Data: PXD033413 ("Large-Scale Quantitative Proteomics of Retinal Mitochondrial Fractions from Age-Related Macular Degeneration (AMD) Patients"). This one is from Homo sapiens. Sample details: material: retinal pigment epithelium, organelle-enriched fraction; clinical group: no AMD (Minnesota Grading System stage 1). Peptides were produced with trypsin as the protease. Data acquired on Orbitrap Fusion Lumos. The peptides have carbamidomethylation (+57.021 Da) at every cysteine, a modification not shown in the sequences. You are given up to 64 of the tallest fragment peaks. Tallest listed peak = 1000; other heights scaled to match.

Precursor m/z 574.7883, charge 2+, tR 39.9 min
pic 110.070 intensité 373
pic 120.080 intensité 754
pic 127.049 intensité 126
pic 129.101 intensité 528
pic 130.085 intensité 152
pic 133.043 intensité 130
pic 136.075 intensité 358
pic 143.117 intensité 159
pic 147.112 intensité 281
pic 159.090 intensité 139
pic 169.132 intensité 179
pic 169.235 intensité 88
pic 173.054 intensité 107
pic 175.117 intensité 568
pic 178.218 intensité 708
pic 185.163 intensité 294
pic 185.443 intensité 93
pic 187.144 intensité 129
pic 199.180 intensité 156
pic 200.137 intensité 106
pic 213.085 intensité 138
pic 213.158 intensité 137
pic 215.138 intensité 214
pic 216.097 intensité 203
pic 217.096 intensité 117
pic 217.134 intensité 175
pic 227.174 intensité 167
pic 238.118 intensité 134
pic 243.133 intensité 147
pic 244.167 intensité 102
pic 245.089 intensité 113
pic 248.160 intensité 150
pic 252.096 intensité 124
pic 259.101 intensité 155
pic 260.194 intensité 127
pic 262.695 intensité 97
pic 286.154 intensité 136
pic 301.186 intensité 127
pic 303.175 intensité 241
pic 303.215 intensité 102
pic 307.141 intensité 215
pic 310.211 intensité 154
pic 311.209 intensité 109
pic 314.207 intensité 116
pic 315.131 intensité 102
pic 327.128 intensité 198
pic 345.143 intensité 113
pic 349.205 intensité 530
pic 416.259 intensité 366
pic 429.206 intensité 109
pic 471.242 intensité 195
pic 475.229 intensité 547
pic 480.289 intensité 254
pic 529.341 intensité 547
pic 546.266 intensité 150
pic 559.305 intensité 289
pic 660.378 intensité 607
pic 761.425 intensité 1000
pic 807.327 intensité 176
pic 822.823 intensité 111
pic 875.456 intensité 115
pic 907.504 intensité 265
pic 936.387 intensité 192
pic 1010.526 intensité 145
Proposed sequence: GDSQTMLLQR
Estimated confidence: secure, 99%
PTMs: none
Chemical formula: C46H81N15O17S
Error: -3.1 ppm
Cleavages seen: 7 of 9
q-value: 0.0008
Taxon: Homo sapiens
Explained peaks:
pic 110.070 intensité 373 [none]
pic 120.080 intensité 754 [none]
pic 127.049 intensité 126 [none]
pic 129.101 intensité 528 [none]
pic 130.085 intensité 152 [none]
pic 133.043 intensité 130 [none]
pic 136.075 intensité 358 [none]
pic 143.117 intensité 159 [none]
pic 147.112 intensité 281 [none]
pic 159.090 intensité 139 [none]
pic 169.132 intensité 179 [none]
pic 169.235 intensité 88 [none]
pic 173.054 intensité 107 [b2]
pic 175.117 intensité 568 [y1]
pic 178.218 intensité 708 [none]
pic 185.163 intensité 294 [none]
pic 185.443 intensité 93 [none]
pic 187.144 intensité 129 [none]
pic 199.180 intensité 156 [none]
pic 200.137 intensité 106 [none]
pic 213.085 intensité 138 [none]
pic 213.158 intensité 137 [none]
pic 215.138 intensité 214 [none]
pic 216.097 intensité 203 [none]
pic 217.096 intensité 117 [none]
pic 217.134 intensité 175 [none]
pic 227.174 intensité 167 [none]
pic 238.118 intensité 134 [none]
pic 243.133 intensité 147 [none]
pic 244.167 intensité 102 [none]
pic 245.089 intensité 113 [none]
pic 248.160 intensité 150 [none]
pic 252.096 intensité 124 [none]
pic 259.101 intensité 155 [none]
pic 260.194 intensité 127 [none]
pic 262.695 intensité 97 [none]
pic 286.154 intensité 136 [none]
pic 301.186 intensité 127 [none]
pic 303.175 intensité 241 [y2]
pic 303.215 intensité 102 [none]
pic 307.141 intensité 215 [none]
pic 310.211 intensité 154 [none]
pic 311.209 intensité 109 [none]
pic 314.207 intensité 116 [none]
pic 315.131 intensité 102 [none]
pic 327.128 intensité 198 [none]
pic 345.143 intensité 113 [none]
pic 349.205 intensité 530 [none]
pic 416.259 intensité 366 [y3]
pic 429.206 intensité 109 [none]
pic 471.242 intensité 195 [none]
pic 475.229 intensité 547 [none]
pic 480.289 intensité 254 [none]
pic 529.341 intensité 547 [y4]
pic 546.266 intensité 150 [none]
pic 559.305 intensité 289 [none]
pic 660.378 intensité 607 [y5]
pic 761.425 intensité 1000 [y6]
pic 807.327 intensité 176 [none]
pic 822.823 intensité 111 [none]
pic 875.456 intensité 115 [none]
pic 907.504 intensité 265 [none]
pic 936.387 intensité 192 [none]
pic 1010.526 intensité 145 [none]